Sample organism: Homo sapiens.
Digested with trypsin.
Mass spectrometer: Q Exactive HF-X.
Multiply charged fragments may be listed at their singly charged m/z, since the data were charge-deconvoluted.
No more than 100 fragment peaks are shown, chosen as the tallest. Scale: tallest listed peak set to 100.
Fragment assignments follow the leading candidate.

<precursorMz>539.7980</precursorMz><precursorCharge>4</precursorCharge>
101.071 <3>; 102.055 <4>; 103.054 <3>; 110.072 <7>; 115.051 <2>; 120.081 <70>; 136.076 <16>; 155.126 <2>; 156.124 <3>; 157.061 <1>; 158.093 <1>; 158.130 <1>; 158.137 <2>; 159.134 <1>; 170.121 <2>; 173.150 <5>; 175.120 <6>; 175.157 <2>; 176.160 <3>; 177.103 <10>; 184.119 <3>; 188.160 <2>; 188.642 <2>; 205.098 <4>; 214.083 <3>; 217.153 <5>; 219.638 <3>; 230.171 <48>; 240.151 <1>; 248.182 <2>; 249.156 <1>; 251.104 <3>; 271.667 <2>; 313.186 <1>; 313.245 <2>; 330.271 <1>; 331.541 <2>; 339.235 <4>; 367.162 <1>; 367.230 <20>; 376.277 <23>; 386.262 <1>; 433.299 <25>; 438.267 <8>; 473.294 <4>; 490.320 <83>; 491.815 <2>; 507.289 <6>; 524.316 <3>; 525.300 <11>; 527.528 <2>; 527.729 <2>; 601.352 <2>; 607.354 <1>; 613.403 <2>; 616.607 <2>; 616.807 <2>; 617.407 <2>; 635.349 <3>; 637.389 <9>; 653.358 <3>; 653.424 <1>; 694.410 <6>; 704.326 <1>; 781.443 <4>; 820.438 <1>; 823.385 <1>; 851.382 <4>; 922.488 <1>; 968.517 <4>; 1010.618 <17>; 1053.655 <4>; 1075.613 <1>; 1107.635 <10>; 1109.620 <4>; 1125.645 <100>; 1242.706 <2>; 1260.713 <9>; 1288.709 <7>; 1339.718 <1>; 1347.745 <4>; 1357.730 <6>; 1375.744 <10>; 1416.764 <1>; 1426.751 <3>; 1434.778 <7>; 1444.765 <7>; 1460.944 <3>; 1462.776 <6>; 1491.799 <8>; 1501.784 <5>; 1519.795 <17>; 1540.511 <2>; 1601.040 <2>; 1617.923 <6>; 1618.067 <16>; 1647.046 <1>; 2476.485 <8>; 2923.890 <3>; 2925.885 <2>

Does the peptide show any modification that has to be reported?
Yes. Modification entry: a TMT 6/10/11-plex tag on the N-terminus, a TMT 6/10/11-plex tag on K5 and a TMT 6/10/11-plex tag on K14.

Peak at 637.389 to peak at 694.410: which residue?
The two peaks differ by 57.021; this matches glycine (G), residue mass 57.021.

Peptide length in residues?
It has 14 residues.

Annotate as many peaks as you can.
376.277 [y1], 188.642 [y1²⁺], 433.299 [y2], 217.153 [y2²⁺], 490.320 [y3], 637.389 [y4], 694.410 [y5], 781.443 [y6], 367.230 [b1], 184.119 [b1²⁺], 438.267 [b2], 219.638 [b2²⁺], 525.300 [b3], 653.358 [b4], 1010.618 [b5], 1125.645 [b6], 1288.709 [b7], 1375.744 [b8], 1462.776 [b9], 1519.795 [b10], 473.294 [y3-NH3], 507.289 [b3-H2O], 635.349 [b4-H2O], 1107.635 [b6-H2O], 1357.730 [b8-H2O], 1444.765 [b9-H2O], 1501.784 [b10-H2O], 339.235 [a1], 1260.713 [a7], 1347.745 [a8], 1434.778 [a9], 1491.799 [a10], 115.051 [GG internal], 177.103 [GF-CO internal], 205.098 [GF internal], 251.104 [YS internal], 601.352 [QK(tmt)D internal], 101.071 [imm Q], 110.072 [imm H], 120.081 [imm F], 136.076 [imm Y], 230.171 [intact tag]

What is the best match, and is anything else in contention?
(tmt)-HASQK(tmt)DYSSGFGGK(tmt)
Confidence: 99%
Not ruled out: none in contention

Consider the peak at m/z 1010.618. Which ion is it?
At m/z 1010.618 the ion is b5, which denotes the first 5 residues (HASQK), charge 1+.